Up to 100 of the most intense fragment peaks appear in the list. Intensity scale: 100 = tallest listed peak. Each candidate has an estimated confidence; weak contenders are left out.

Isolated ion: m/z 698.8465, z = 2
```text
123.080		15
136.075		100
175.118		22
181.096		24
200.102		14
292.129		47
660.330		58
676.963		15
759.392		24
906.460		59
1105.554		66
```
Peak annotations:
* 175.12 = y1 +R
* 660.33 = y6
* 759.39 = y7 +V
* 906.46 = y8 +F
* 1105.55 = y10 +AQ
* 292.13 = b2 +YQ
* 200.10 = int. QA
* 136.08 = imm(Y)
Hits:
#1 YQAQFVALDADR: 0.90
Mods: none
Elemental formula: C62H93N17O20
Error: +0.1 ppm
Explained intensity: 88%
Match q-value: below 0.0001
Protein: Epidermal growth factor receptor substrate 15 (CHLRE_06g304800v5, A0A2K3DR92)
Species: Chlamydomonas reinhardtii
Observed mass: 1395.678 Da

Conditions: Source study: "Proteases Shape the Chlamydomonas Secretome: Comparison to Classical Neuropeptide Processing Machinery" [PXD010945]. Sample: Chlamydomonas reinhardtii. The sample: material: soluble secretome of mating gametes; extract: SDS-PAGE gel slice, tryptic digest. The protein sample was treated with trypsin for digestion. Tandem mass spectra were obtained on Orbitrap Fusion.